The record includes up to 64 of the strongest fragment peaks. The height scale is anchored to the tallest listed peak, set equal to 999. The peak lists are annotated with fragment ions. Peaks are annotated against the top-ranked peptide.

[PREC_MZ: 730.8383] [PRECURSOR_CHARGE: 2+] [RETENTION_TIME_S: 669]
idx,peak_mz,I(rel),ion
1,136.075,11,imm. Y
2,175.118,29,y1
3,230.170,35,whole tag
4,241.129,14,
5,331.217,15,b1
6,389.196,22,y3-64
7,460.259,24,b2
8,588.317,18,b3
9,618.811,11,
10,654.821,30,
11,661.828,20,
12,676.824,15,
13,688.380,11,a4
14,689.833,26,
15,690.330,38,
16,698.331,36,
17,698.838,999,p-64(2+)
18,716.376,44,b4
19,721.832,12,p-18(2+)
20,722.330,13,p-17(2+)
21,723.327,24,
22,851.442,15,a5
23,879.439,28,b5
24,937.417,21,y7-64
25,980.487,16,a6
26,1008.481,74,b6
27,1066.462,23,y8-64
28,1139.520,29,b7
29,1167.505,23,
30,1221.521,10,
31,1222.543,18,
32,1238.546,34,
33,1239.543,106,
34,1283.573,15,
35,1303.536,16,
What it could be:
  [TMT6plex]-TEQQYEMM[Oxidation]R	strong, 95%
  [TMT6plex]-TEQQYEM[Oxidation]MR	very weak, 5%
Mods: a TMT 6/10/11-plex tag on the N-terminus and oxidation on M8; Precursor mass error: -1.2 ppm; Backbone bonds with an ion: 8 of 8; Order taken from the database: none

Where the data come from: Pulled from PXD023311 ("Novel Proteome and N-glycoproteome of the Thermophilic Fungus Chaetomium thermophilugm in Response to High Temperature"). Organism: Thermochaetoides thermophila. The sample: strain: CGMCC 3.17990; material: mycelium; medium: CCM medium; time: 3 days growth; temperature: 30, 50 and 55 °C mixed in one TMT set; fraction: 7. The digestion used trypsin. Acquisition: HCD on Q Exactive Plus.